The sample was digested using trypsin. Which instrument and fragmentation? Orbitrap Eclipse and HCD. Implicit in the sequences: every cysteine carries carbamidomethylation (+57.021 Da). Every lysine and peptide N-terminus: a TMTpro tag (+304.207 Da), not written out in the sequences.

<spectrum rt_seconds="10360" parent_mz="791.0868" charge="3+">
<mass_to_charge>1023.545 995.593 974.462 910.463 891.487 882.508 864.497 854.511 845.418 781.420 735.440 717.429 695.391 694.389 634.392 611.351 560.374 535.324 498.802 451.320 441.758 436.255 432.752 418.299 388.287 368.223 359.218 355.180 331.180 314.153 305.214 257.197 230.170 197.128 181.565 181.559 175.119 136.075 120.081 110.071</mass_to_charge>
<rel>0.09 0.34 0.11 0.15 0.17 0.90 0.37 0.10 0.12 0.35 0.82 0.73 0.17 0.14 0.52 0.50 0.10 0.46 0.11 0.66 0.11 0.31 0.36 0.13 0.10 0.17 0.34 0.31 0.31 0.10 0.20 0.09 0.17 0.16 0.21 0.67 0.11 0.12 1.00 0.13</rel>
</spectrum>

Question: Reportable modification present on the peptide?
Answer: Yes. To be listed: oxidation on M13.

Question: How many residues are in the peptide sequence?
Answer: 15 amino acid residues.

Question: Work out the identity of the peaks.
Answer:
120.081: Imm-F
305.214: whole tag
436.255: b1
451.320: y1
535.324: b2
611.351: y2
634.392: b3
694.389: y3-64
717.429: b4-18
735.440: b4
781.420: y4-64
845.418: y4
854.511: a5
864.497: b5-18
882.508: b5
910.463: y5-64
974.462: y5
995.593: b6
1023.545: y6-64

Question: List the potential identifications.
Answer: MVVTFLMSALESM[Oxidation]CK (0.99)

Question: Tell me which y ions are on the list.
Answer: y1, y2, y4 and y5.

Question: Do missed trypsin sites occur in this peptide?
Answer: Zero missed sites.

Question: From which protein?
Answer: General transcription factor II-I (GTF2I, P78347), residues 21 to 35.

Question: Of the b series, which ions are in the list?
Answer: b1, b2, b3, b4, b5 and b6.